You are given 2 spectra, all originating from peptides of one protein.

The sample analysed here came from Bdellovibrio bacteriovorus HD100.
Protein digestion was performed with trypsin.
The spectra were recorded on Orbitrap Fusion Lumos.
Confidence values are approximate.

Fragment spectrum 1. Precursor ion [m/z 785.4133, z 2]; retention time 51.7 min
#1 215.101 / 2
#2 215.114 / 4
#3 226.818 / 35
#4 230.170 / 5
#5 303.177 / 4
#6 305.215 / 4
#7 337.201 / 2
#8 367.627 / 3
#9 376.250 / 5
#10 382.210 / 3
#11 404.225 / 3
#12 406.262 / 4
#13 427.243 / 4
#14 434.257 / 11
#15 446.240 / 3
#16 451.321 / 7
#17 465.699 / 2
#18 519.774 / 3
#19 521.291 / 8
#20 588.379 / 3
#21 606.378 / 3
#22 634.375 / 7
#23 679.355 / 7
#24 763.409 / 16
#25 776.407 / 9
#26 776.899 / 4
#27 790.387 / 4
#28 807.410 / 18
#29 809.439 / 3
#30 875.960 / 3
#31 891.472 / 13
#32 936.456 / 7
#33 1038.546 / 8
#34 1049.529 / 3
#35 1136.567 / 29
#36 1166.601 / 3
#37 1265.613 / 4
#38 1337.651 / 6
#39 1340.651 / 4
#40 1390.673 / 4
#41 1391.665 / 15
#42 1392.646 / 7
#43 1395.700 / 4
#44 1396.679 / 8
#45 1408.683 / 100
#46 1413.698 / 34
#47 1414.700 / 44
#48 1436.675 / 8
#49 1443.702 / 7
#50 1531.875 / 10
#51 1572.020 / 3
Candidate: (+304.21)-ESIEQFQTAGR, confident
Ions assigned: 215.114 -> y2-NH3; 303.177 -> y3; 305.215 -> whole tag; 404.225 -> y4; 406.262 -> a1; 434.257 -> b1; 521.291 -> b2; 606.378 -> a3; 634.375 -> b3; 679.355 -> y6; 763.409 -> b4; 776.407 -> parent-H2O^2; 776.899 -> parent-NH3^2; 790.387 -> y7-NH3; 807.410 -> y7; 891.472 -> b5; 936.456 -> y8; 1038.546 -> b6; 1049.529 -> y9; 1136.567 -> y10; 1166.601 -> b7; 1395.700 -> b10

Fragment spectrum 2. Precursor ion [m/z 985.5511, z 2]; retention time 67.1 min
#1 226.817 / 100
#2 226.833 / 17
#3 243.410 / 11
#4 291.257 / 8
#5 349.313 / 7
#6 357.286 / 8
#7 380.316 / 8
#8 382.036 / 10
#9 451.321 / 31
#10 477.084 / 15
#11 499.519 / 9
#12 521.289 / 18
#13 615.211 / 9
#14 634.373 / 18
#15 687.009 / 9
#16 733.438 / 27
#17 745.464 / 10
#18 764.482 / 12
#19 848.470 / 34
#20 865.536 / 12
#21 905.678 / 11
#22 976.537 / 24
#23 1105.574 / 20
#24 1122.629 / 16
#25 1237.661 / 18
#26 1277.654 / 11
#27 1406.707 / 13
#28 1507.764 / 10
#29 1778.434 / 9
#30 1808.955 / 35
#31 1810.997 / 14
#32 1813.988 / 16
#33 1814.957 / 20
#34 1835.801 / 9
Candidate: (+304.21)-TDLVDQETAELK(+304.21), confident
Ions assigned: 451.321 -> y1; 521.289 -> b2; 634.373 -> b3; 733.438 -> b4; 764.482 -> y4; 848.470 -> b5; 865.536 -> y5; 976.537 -> b6; 1105.574 -> b7; 1122.629 -> y7; 1237.661 -> y8; 1277.654 -> b9; 1406.707 -> b10

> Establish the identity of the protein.
Glutamyl-tRNA amidotransferase (Bd0240, Q6MR59).

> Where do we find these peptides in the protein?
ESIEQFQTAGR (63-73), TDLVDQETAELK (74-85).

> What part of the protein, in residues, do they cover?
23 of 148 residues (16%).